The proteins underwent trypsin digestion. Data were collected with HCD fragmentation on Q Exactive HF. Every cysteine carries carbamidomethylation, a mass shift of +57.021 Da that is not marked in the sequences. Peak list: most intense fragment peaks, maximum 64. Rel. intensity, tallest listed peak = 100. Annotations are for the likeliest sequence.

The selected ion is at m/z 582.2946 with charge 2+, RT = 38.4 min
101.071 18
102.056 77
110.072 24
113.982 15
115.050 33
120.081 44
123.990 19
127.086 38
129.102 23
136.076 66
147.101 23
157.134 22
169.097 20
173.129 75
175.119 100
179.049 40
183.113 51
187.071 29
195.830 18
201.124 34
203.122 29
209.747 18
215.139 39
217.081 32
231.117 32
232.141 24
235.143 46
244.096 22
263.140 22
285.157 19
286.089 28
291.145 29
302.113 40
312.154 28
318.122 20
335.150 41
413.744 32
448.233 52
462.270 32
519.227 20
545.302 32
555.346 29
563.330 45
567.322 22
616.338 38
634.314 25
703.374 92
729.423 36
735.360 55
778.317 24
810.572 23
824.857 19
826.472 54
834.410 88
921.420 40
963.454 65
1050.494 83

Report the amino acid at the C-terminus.
Arginine [R].

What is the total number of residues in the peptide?
Its length is 10 residues.

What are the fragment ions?
101.071: imm. Q
102.056: imm. E
173.129: a_2
175.119: y_1
183.113: b_2-H2O
201.124: b_2
312.154: b_3-H2O
545.302: y_4
616.338: y_5
703.374: y_6
834.410: y_7
963.454: y_8
1050.494: y_9

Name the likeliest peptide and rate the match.
ISEMSALQER (fairly high, 90%)

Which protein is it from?
EF-hand domain-containing protein (CHLRE_07g313850v5, A0A2K3DIJ7), residues 1253 to 1262.

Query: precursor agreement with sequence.
theoretical_mz=582.2899; error=+8.1 ppm.